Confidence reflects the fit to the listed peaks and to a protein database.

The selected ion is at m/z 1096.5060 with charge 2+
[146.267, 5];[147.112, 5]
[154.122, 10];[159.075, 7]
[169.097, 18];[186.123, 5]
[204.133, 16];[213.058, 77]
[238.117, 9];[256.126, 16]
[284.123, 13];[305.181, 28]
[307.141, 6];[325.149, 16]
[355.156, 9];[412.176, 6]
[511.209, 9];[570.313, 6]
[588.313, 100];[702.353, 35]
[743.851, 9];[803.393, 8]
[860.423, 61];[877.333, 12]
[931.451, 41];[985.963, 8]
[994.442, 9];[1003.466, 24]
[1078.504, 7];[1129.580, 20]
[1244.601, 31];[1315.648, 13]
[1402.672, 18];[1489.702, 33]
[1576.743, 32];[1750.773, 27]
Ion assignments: 147.112 (y1); 204.133 (y2); 305.181 (y3); 588.313 (y5); 702.353 (y6); 803.393 (y7); 860.423 (y8); 931.451 (y9); 1129.580 (y10); 1244.601 (y11); 1315.648 (y12); 1402.672 (y13); 1489.702 (y14); 1576.743 (y15); 1750.773 (y17); 1003.466 (y20 2+); 284.123 (b3); 355.156 (b4); 877.333 (b10); 186.123 (y2-H2O); 570.313 (y5-H2O); 994.442 (y20-H2O 2+); 511.209 (b6-H2O); 159.075 (a2); 256.126 (a3); 169.097 (int. AP)
Possible identities:
1. DAPASSSSSSADK[Butyryl]AGTNPWTGK	90%
Elemental formula: C91H142N26O37
Error: -2.5 ppm
Matched intensity: 80%
Backbone bonds with an ion: 18 of 21
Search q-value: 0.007
From protein: Uncharacterized protein (CHLRE_10g436550v5, A0A2K3DA85)
Protein positions: 278-299
Measured neutral mass: 2190.997 Da

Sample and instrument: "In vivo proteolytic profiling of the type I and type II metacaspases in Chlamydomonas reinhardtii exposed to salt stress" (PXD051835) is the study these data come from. Biological source: Chlamydomonas reinhardtii. The sample was digested using trypsin. Source instrument: Q Exactive HF.